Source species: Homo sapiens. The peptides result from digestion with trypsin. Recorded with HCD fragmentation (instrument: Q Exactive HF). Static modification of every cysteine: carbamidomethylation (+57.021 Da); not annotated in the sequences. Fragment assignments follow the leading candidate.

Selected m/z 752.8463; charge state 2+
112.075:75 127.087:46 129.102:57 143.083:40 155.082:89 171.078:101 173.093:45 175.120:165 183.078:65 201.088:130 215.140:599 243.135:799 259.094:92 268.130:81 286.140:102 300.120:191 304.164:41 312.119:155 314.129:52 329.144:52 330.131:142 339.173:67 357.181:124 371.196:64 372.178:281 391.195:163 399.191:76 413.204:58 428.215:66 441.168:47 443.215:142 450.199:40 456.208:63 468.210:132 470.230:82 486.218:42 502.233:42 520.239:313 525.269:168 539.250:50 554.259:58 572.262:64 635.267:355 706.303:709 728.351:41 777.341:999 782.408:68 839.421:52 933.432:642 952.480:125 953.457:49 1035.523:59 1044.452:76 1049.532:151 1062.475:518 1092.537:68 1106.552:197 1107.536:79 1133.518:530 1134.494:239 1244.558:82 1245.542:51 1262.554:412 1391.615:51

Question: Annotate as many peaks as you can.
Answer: 175.120 -> y1, 304.164 -> y2, 391.195 -> y3, 520.239 -> y4, 635.267 -> y5, 706.303 -> y6, 777.341 -> y7, 933.432 -> y8, 1062.475 -> y9, 1133.518 -> y10, 1262.554 -> y11, 243.135 -> b2, 372.178 -> b3, 443.215 -> b4, 572.262 -> b5, 728.351 -> b6, 502.233 -> y4-H2O, 215.140 -> a2, 143.083 -> internal-AA, 173.093 -> internal-EA-CO, 183.078 -> internal-EA-H2O, 201.088 -> internal-EA, 259.094 -> internal-EE, 268.130 -> internal-EK[Formyl]-H2O, 286.140 -> internal-EK[Formyl], 312.119 -> internal-EEA-H2O, 330.131 -> internal-EEA, 357.181 -> internal-AEK[Formyl], 428.215 -> internal-AEK[Formyl]A

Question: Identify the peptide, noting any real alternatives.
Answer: LEEAEK[Formyl]AADESER
Match probability: 90%

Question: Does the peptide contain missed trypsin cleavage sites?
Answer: No, none.